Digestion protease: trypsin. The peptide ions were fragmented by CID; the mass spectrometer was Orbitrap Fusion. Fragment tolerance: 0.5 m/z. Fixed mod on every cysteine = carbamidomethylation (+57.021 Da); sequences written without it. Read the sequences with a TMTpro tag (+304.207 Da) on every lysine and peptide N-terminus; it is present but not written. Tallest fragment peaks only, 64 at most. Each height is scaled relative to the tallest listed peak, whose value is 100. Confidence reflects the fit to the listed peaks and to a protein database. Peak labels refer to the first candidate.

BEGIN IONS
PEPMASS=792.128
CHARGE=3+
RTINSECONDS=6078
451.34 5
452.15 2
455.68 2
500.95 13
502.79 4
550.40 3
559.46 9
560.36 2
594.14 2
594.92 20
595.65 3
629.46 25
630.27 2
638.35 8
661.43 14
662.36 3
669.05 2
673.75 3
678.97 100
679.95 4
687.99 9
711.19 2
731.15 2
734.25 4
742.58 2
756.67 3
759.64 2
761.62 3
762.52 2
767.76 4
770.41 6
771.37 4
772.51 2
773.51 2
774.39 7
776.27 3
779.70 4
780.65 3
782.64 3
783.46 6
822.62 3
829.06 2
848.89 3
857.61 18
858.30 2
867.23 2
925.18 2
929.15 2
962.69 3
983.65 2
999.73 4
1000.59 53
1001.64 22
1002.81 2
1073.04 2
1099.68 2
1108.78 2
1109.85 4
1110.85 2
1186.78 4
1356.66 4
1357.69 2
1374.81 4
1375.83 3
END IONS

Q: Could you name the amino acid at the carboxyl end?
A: Lysine (K)

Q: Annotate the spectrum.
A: 451.34 -> y1+, 661.43 -> y3+, 1000.59 -> y6+, 500.95 -> y6++, 1186.78 -> y8+, 502.79 -> b7++, 559.46 -> b8++, 594.92 -> b9++, 638.35 -> b10++, 1374.81 -> b11+, 687.99 -> b11++, 857.61 -> b14++, 962.69 -> b16++, 983.65 -> y6-NH3+, 678.97 -> b11-H2O++, 629.46 -> y9++ or b10-H2O++, 662.36 -> y3+ M+1, 1001.64 -> y6+ M+1, 1375.83 -> b11+ M+1

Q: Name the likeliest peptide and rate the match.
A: AAVHTYGIASVPNQPLK (99%)